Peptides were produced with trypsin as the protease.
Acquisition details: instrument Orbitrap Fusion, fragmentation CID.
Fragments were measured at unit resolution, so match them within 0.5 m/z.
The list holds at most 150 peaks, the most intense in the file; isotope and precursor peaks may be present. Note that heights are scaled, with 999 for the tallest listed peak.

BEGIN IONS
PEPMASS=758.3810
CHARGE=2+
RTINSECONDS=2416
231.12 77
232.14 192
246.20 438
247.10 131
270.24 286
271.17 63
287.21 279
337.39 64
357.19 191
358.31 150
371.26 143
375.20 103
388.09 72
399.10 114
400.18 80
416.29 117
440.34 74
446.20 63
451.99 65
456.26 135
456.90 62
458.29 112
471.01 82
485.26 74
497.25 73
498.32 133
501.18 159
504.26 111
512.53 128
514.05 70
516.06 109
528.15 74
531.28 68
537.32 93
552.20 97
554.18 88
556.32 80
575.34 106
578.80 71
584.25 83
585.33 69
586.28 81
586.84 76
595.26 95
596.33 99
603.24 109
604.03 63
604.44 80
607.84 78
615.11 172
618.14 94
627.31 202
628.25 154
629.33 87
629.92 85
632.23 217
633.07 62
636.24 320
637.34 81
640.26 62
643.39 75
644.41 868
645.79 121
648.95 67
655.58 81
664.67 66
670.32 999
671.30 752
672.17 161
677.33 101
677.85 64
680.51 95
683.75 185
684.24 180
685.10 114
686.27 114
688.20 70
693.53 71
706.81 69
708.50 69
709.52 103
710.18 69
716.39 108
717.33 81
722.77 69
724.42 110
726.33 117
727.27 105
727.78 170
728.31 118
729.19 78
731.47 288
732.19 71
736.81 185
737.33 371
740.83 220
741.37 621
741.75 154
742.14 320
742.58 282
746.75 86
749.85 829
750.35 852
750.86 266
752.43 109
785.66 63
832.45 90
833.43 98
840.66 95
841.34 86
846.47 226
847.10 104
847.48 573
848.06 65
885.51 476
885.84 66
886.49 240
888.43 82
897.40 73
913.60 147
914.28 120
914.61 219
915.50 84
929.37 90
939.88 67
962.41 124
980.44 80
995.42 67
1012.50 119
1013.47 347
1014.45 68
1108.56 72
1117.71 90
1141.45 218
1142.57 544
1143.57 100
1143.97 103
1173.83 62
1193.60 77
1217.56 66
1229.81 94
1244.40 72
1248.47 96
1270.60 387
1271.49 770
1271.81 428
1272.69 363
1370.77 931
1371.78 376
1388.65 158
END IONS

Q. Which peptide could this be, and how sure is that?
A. LREGVDNEVEEVK (99%)

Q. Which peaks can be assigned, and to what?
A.
| m/z | ion |
|---|---|
| 246.20 | y2 |
| 270.24 | b2 |
| 357.19 | y3-H2O |
| 371.26 | a3 |
| 375.20 | y3 |
| 399.10 | b3 |
| 456.26 | b4 |
| 504.26 | y4 |
| 537.32 | b5-H2O |
| 586.28 | y5-NH3 |
| 603.24 | y5 |
| 670.32 | b6 |
| 750.35 | p-NH3++ |
| 846.47 | y7 |
| 913.60 | b8 |
| 995.42 | b9-NH3 |
| 1012.50 | b9 |
| 1117.71 | y10 |
| 1141.45 | b10 |
| 1270.60 | b11 |

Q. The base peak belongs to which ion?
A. Ion: b6. m/z: 670.32. Corresponds to the first 6 residues (LREGVD), charge 1+.

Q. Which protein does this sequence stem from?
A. peptidylprolyl isomerase (AB1Y20_015325, A0AB34K159), residues 337 to 349.

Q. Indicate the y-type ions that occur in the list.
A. y2, y3, y4, y5, y7 and y10.